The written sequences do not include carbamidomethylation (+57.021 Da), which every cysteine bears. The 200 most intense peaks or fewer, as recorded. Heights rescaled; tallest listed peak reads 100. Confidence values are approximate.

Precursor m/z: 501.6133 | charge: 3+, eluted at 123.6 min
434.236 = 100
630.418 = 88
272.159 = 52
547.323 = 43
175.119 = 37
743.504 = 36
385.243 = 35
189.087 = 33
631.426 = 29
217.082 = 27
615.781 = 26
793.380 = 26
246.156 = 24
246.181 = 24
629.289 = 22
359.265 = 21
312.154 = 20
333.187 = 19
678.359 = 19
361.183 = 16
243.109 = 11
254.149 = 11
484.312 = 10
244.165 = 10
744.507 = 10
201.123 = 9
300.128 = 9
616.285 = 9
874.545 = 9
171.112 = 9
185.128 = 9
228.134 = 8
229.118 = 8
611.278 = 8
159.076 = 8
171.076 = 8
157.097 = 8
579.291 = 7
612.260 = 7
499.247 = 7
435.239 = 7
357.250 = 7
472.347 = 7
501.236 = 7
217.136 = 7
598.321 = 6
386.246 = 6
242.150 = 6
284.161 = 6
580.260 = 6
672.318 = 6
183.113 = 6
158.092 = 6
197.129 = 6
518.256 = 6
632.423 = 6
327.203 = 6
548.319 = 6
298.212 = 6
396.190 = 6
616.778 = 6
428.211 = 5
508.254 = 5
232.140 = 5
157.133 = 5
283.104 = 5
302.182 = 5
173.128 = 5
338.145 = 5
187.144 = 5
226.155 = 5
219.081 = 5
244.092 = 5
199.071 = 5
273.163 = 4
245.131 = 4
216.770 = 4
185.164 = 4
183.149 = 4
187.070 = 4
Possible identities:
#1 DTLGNQMISALLVK | very strong
Modifications: none
Molecular formula: C65H115N17O21S
Calculated mass: 1501.8174 Da
Precursor error: +0.4 ppm
Backbone bonds with an ion: 7 of 13
Source protein: OmpR/PhoB-type domain-containing protein (SPO3454, Q5LMV8)
Measured neutral mass: 1501.818 Da
Residues the ladder does not order: D1-T2, L3-Q6, S9-A10, V13-K14
Peak annotations: 246.181 -> y2, 359.265 -> y3, 472.347 -> y4, 630.418 -> y6, 743.504 -> y7, 874.545 -> y8, 217.082 -> b2, 629.289 -> b6, 199.071 -> b2-H2O, 312.154 -> b3-H2O, 611.278 -> b6-H2O, 612.260 -> b6-NH3, 189.087 -> a2, 254.149 -> int(TLG-H2O), 272.159 -> int(TLG), 298.212 -> int(ALL), 300.128 -> int(GNQ), 385.243 -> int(ISAL), 273.163 -> int(TLG) isotope, 386.246 -> int(ISAL) isotope, 631.426 -> y6 isotope, 744.507 -> y7 isotope
Likely co-fragmented peptide: VAGVEAALDMITTGR, charge 3, m/z 501.93; its peaks: 171.112 -> b2, 175.119 -> y1, 228.134 -> b3, 232.140 -> y2, 327.203 -> b4, 333.187 -> y3, 434.236 -> y4, 547.323 -> y5, 598.321 -> b7, 678.359 -> y6

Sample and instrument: The study's record names Alteromonas macleodii and Ruegeria pomeroyi DSS-3. Proteolysis was carried out with trypsin. Instrument used: Orbitrap Fusion.